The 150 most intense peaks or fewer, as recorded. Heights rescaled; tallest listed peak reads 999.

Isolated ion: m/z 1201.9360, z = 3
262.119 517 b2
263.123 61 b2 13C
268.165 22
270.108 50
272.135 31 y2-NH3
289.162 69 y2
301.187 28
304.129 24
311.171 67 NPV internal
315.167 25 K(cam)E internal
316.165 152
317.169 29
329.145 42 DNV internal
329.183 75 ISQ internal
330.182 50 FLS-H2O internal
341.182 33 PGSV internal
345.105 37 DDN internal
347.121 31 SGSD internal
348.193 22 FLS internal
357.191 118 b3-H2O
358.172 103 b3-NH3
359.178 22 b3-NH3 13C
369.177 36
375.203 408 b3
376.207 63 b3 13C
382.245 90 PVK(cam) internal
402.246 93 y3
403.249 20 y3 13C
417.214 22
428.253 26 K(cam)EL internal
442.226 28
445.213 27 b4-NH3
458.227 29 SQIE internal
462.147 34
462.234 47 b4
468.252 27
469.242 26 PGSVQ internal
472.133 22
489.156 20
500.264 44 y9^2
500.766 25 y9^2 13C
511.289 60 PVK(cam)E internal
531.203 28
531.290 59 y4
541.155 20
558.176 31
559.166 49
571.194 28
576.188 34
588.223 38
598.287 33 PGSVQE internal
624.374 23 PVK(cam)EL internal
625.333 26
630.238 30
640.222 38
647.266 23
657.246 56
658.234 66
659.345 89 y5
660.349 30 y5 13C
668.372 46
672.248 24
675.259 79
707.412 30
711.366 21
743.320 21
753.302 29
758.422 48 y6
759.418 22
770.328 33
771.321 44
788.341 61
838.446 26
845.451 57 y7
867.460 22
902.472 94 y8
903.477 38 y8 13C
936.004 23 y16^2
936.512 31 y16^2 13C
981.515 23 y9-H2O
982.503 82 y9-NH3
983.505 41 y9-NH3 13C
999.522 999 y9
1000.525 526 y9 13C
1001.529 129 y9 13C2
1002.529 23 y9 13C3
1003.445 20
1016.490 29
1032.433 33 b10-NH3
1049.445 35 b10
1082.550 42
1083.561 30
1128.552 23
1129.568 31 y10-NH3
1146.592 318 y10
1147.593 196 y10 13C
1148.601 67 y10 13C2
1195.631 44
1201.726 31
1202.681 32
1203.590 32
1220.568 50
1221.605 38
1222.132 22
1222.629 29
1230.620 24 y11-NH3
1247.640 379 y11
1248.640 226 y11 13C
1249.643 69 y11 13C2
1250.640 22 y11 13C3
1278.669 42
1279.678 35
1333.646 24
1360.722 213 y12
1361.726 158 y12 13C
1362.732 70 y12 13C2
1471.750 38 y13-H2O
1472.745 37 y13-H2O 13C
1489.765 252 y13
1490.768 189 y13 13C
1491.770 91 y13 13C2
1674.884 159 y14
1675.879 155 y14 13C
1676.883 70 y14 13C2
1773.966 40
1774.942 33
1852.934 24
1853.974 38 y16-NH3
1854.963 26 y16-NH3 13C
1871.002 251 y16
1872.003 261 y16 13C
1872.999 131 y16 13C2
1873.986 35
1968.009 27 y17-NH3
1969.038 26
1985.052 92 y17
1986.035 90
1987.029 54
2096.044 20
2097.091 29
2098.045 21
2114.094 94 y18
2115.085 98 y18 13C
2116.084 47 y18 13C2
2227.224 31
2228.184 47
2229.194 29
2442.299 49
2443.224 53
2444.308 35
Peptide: NFLSGSDDNVISQIENPVK(cam)ELTFPGSVQEINR (confidence 0.90)
PTMs: carbamidomethylation on K19
Theoretical neutral mass: 3602.7853 Da
Matched intensity: 77%
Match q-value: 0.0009

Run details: The peptides come from proteins digested with trypsin. Fragmentation by HCD.